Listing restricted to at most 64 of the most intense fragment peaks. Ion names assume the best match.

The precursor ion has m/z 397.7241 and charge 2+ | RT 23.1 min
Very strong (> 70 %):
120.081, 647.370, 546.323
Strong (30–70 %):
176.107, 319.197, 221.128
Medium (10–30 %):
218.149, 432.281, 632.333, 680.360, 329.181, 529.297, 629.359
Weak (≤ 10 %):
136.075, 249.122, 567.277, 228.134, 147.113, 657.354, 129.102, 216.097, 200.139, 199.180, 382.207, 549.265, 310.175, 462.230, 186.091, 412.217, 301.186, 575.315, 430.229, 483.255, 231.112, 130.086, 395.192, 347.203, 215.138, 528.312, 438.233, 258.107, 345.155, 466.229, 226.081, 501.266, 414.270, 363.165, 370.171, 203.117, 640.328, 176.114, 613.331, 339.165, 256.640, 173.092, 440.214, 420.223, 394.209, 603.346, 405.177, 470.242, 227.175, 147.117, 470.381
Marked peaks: y1 +K 147.113, y2 +A 218.149, y3 +T 319.197, y4 +L 432.281, y5 +N 546.323, y6 +T 647.370, b2 +FT 249.122, b3 +N 363.165, y1-H2O 129.102, y1-NH3 130.086, y2-H2O 200.139, y3-H2O 301.186, y4-H2O 414.270, y5-H2O 528.312, y5-NH3 529.297, y6-H2O 629.359, b2-H2O 231.112, b3-H2O 345.155, a2 221.128, int. TA 173.092, int. LT 215.138, int. TN 216.097, int. NL 228.134, int. TNL 329.181, int. TNLT 430.229, imm. F 120.081
Top hit: FTNLTAK (0.99)
Mods: none | Formula: C36H59N9O11 | Explained intensity: 72% | Cleavages seen: 6 of 6

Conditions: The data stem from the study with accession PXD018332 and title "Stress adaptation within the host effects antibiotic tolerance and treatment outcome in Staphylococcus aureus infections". Derived from Staphylococcus aureus. Digestion: trypsin. The mass spectrometer used for acquisition was Q Exactive.